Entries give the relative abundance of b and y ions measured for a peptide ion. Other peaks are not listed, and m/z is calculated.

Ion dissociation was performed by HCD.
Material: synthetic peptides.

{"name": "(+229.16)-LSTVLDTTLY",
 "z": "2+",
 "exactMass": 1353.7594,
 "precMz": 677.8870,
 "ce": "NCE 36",
 "ms2": [[182.081, 6.0, "y1"], [295.165, 8.0, "y2"], [343.254, 5.0, "b1"], [430.286, 4.0, "b2"], [531.334, 29.0, "b3"], [630.402, 100.0, "b4"], [743.486, 45.0, "b5"], [858.513, 58.0, "b6"], [959.561, 13.0, "b7"], [1060.609, 10.0, "b8"]]}

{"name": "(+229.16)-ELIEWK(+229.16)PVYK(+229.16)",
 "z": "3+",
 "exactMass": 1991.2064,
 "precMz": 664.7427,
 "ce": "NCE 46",
 "ms2": [[359.213, 100.0, "b1"], [376.276, 41.0, "y1"], [472.297, 86.0, "b2"], [539.339, 51.0, "y2"], [546.863, 3.0, "y5(2+)"], [585.381, 47.0, "b3"], [629.384, 8.0, "b6(2+)"], [638.407, 12.0, "y3"], [639.902, 2.0, "y6(2+)"], [704.424, 2.0, "y7(2+)"], [714.424, 66.0, "b4"], [727.445, 2.0, "b8(2+)"], [735.460, 70.0, "y4"], [900.503, 11.0, "b5"], [1092.718, 2.0, "y5"]]}

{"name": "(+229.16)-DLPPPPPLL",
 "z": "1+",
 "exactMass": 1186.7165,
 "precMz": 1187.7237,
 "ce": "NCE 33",
 "ms2": [[245.186, 1.0, "y2"], [342.239, 11.0, "y3"], [345.197, 24.0, "b1"], [439.292, 67.0, "y4"], [458.281, 42.0, "b2"], [536.344, 100.0, "y5"], [555.334, 80.0, "b3"], [633.397, 74.0, "y6"], [652.387, 27.0, "b4"], [730.450, 53.0, "y7"], [749.440, 6.0, "b5"], [843.534, 1.0, "y8"], [846.492, 2.0, "b6"], [1056.629, 1.0, "b8"]]}

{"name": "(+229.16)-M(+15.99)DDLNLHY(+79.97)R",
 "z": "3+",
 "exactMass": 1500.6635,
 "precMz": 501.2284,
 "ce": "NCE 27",
 "ms2": [[175.119, 6.0, "y1"], [278.107, 45.0, "y3(2+)"], [334.649, 36.0, "y4(2+)"], [391.671, 28.0, "y5(2+)"], [418.149, 40.0, "y2"], [448.213, 76.0, "y6(2+)"], [492.233, 13.0, "b2"], [505.726, 22.0, "y7(2+)"], [542.768, 7.0, "b7(2+)"], [555.208, 100.0, "y3"], [607.260, 71.0, "b3"], [668.292, 34.0, "y4"], [720.344, 28.0, "b4"], [782.335, 19.0, "y5"], [834.386, 42.0, "b5"], [947.471, 11.0, "b6"]]}

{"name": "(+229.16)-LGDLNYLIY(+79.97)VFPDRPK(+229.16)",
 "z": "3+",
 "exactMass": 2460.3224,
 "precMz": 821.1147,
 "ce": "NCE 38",
 "ms2": [[315.218, 94.0, "y3(2+)"], [343.254, 34.0, "b1"], [372.732, 2.0, "y4(2+)"], [376.276, 27.0, "y1"], [400.276, 10.0, "b2"], [421.258, 66.0, "y5(2+)"], [473.328, 63.0, "y2"], [494.793, 28.0, "y6(2+)"], [515.303, 100.0, "b3"], [544.327, 16.0, "y7(2+)"], [628.387, 18.0, "b4"], [629.430, 30.0, "y3"], [665.842, 13.0, "y8(2+)"], [722.384, 19.0, "y9(2+)"], [742.430, 91.0, "b5"], [744.457, 7.0, "y4"], [778.926, 18.0, "y10(2+)"], [841.509, 56.0, "y5"], [860.457, 15.0, "y11(2+)"], [905.493, 69.0, "b6"], [917.479, 4.0, "y12(2+)"], [974.021, 17.0, "y13(2+)"], [988.578, 40.0, "y6"], [995.008, 8.0, "b14(2+)"], [1018.577, 62.0, "b7"], [1031.534, 3.0, "y14(2+)"], [1060.045, 7.0, "y15(2+)"], [1087.646, 16.0, "y7"], [1131.661, 22.0, "b8"], [1330.676, 21.0, "y8"], [1374.691, 10.0, "b9"], [1443.760, 11.0, "y9"], [1473.759, 5.0, "b10"], [1556.844, 4.0, "y10"], [1620.828, 5.0, "b11"]]}

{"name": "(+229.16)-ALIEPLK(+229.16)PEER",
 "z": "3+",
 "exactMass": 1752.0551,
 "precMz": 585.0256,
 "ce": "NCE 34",
 "ms2": [[175.119, 47.0, "y1"], [301.207, 22.0, "b1"], [304.162, 72.0, "y2"], [414.291, 27.0, "b2"], [444.261, 6.0, "y5(2+)"], [527.375, 26.0, "b3"], [530.257, 24.0, "y4"], [549.329, 100.0, "y7(2+)"], [612.410, 78.0, "b7(2+)"], [613.851, 9.0, "y8(2+)"], [656.418, 57.0, "b4"], [660.936, 2.0, "b8(2+)"], [670.393, 10.0, "y9(2+)"], [725.458, 51.0, "b9(2+)"], [726.935, 16.0, "y10(2+)"], [789.979, 29.0, "b10(2+)"], [866.555, 4.0, "b6"], [887.515, 3.0, "y5"], [1000.599, 2.0, "y6"], [1097.652, 10.0, "y7"], [1226.694, 4.0, "y8"]]}

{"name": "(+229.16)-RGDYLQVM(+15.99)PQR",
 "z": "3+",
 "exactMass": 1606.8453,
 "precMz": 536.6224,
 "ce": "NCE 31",
 "ms2": [[175.119, 18.4, "y1"], [200.619, 2.0, "y3(2+)"], [279.664, 100.0, "b3(2+)"], [361.195, 12.2, "b4(2+)"], [400.230, 24.5, "y3"], [417.737, 16.3, "b5(2+)"], [481.766, 46.9, "b6(2+)"], [531.301, 36.7, "b7(2+)"], [547.266, 10.2, "y4"], [558.320, 2.0, "b3"], [604.818, 18.4, "b8(2+)"], [646.334, 10.2, "y5"], [717.374, 4.1, "b10(2+)"], [721.383, 4.1, "b4"], [774.393, 6.1, "y6"], [834.467, 4.1, "b5"], [962.526, 6.1, "b6"], [1050.540, 8.2, "y8"]]}

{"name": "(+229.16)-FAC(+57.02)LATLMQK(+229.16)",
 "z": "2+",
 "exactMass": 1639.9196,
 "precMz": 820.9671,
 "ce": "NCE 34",
 "ms2": [[376.276, 95.0, "y1"], [377.239, 100.0, "b1"], [448.276, 73.0, "b2"], [504.334, 72.0, "y2"], [608.306, 78.0, "b3"], [635.375, 85.0, "y3"], [721.390, 69.0, "b4"], [748.459, 47.0, "y4"], [792.428, 81.0, "b5"], [849.507, 81.0, "y5"], [893.475, 71.0, "b6"], [920.544, 78.0, "y6"], [1006.559, 47.0, "b7"], [1033.628, 29.0, "y7"], [1137.600, 35.0, "b8"], [1193.658, 39.0, "y8"], [1264.695, 56.0, "y9"], [1265.658, 40.0, "b9"]]}

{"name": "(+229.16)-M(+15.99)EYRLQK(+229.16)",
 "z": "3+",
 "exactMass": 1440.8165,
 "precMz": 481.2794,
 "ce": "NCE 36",
 "ms2": [[376.276, 34.8, "y1"], [377.206, 4.3, "b1"], [468.795, 100.0, "y5(2+)"], [504.334, 30.4, "y2"], [506.248, 13.0, "b2"], [533.316, 26.1, "y6(2+)"], [617.418, 26.1, "y3"]]}

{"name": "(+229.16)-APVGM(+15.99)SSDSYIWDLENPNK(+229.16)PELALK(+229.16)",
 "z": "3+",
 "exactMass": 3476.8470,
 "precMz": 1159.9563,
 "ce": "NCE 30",
 "ms2": [[301.207, 68.0, "b1"], [376.276, 38.0, "y1"], [489.360, 11.0, "y2"], [497.328, 15.0, "b3"], [554.350, 5.0, "b4"], [560.397, 12.0, "y3"], [628.921, 11.0, "y7(2+)"], [673.481, 9.0, "y4"], [701.385, 6.0, "b5"], [734.469, 100.0, "y9(2+)"], [791.490, 66.0, "y10(2+)"], [856.011, 15.0, "y11(2+)"], [875.449, 5.0, "b7"], [899.576, 89.0, "y6"], [912.553, 76.0, "y12(2+)"], [970.067, 14.0, "y13(2+)"], [990.476, 22.0, "b8"], [1063.107, 21.0, "y14(2+)"], [1119.649, 14.0, "y15(2+)"], [1201.180, 5.0, "y16(2+)"], [1240.572, 17.0, "b10"], [1244.696, 32.0, "y17(2+)"], [1256.834, 7.0, "y7"], [1290.146, 44.0, "b19(2+)"], [1302.210, 5.0, "y18(2+)"], [1345.726, 7.0, "y19(2+)"], [1353.656, 19.0, "b11"], [1389.242, 6.0, "y20(2+)"], [1459.736, 10.0, "b22(2+)"], [1467.930, 29.0, "y9"], [1495.255, 5.0, "b23(2+)"], [1581.973, 8.0, "y10"], [1589.331, 25.0, "y24(2+)"], [1654.762, 10.0, "b13"]]}